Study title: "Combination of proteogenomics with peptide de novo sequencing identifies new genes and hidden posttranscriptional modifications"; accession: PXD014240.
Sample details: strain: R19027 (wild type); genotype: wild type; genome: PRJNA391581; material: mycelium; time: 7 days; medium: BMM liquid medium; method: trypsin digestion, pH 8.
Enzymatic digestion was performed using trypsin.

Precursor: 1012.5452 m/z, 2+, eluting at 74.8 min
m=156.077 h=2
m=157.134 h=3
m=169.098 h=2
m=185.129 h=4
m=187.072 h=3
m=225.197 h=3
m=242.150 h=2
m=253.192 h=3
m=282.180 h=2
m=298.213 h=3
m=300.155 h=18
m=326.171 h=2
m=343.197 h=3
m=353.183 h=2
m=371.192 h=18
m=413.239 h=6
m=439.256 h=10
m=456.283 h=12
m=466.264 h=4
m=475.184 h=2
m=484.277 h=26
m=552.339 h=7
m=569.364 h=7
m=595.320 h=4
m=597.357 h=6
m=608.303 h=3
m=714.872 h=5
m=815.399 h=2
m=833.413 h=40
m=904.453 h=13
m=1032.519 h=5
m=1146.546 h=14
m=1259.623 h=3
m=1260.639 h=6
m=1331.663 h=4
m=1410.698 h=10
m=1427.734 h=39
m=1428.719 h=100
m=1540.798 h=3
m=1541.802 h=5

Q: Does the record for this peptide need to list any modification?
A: No, none.

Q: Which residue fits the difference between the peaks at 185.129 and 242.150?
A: Gap 57.021: glycine (G), residue mass 57.021.

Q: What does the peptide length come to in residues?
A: Length: 19 residues.

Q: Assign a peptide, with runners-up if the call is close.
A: AIGELLPALNQAPQSSWTK
Est. probability: 0.99
Not ruled out: none close

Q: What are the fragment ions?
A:
y5	608.303
y7	833.413
y8	904.453
y9	1032.519
y10	1146.546
y11	1259.623
y13	1427.734
y14	1540.798
b2	185.129
b3	242.150
b4	371.192
b5	484.277
b6	597.357
y7-18	815.399
y13-17	1410.698
b4-18	353.183
b5-18	466.264
a2	157.134
a4	343.197
a5	456.283
a6	569.364
PA internal	169.098
GE internal	187.072
LPA internal	282.180
IGE internal	300.155
IGEL internal	413.239
PALNQA internal	595.320
y14 iso1	1541.802

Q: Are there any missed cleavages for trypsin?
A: No.